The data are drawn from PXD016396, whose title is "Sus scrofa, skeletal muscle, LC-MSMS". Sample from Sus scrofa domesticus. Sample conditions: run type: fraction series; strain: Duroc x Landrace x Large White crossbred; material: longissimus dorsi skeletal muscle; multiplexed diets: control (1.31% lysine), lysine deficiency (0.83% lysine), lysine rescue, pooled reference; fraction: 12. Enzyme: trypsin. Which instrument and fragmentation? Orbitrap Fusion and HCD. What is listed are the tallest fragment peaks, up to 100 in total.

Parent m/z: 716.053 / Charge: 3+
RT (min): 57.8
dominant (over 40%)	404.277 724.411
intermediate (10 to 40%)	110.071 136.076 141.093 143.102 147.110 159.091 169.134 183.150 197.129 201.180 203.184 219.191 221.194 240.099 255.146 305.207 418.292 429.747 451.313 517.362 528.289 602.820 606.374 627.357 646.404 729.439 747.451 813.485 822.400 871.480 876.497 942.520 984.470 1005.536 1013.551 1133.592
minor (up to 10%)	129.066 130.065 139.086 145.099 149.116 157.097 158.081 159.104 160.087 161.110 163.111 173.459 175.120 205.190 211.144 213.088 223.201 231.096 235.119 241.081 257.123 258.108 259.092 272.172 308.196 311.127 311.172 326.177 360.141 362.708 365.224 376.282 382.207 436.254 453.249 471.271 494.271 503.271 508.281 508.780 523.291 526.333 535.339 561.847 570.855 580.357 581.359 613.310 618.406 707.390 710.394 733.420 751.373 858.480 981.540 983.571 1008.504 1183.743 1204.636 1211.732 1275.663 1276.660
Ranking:
* [iTRAQ8plex]-VLETEEQAAFPVGGAAPR 99%
PTMs: an iTRAQ 8-plex tag on the N-terminus | Molecular formula: C88[13C]7H152N25[15N]O30 | Calculated monoisotopic mass: 2145.1373 Da | Explained intensity: 57% | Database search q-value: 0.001 | Order taken from the database: G14-A16
Fragment ions:
| m/z | ion |
|---|---|
| 129.07 | int. GA |
| 157.10 | int. VG |
| 169.13 | int. PV-CO |
| 175.12 | y1 |
| 197.13 | int. PV |
| 213.09 | int. ET-H2O |
| 231.10 | int. ET |
| 240.10 | int. EQ-H2O |
| 241.08 | int. EE-H2O |
| 255.15 | y2-NH3 |
| 257.12 | int. GGAA |
| 258.11 | int. EQ |
| 259.09 | int. EE |
| 272.17 | y2 |
| 311.17 | int. PVGG |
| 326.18 | y3-NH3 |
| 360.14 | int. ETE |
| 362.71 | y8^2 |
| 376.28 | a1 |
| 382.21 | int. PVGGA |
| 404.28 | b1 |
| 453.25 | int. PVGGAA |
| 471.27 | y5 |
| 517.36 | b2 |
| 528.29 | y6 |
| 618.41 | a3 |
| 627.36 | y7 |
| 646.40 | b3 |
| 707.39 | y8-NH3 |
| 724.41 | y8 |
| 729.44 | b4-H2O |
| 747.45 | b4 |
| 858.48 | b5-H2O |
| 871.48 | y9 |
| 876.50 | b5 |
| 942.52 | y10 |
| 1005.54 | b6 |
| 1013.55 | y11 |
| 1133.59 | b7 |
| 1204.64 | b8 |
| 1275.66 | b9 |
| 1276.66 | b9 M+1 |